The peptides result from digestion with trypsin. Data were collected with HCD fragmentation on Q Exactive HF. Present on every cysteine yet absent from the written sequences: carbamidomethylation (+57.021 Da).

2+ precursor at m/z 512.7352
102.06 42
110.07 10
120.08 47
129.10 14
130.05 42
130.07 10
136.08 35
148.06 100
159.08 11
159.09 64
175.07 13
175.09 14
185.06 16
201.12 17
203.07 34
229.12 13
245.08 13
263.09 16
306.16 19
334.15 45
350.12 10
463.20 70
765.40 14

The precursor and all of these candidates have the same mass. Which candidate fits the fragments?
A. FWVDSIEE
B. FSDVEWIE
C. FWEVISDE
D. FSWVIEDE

Option C, FWEVISDE.

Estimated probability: 98%
Fragment ions: 102.06 imm E; 120.08 imm F; 130.05 y1-18; 148.06 y1; 159.09 imm W; 175.07 int. SD-28; 185.06 int. SD-18; 201.12 int. IS; 203.07 int. SD; 229.12 int. EV; 245.08 y2-18; 263.09 y2; 306.16 a2; 334.15 b2; 350.12 y3; 463.20 b3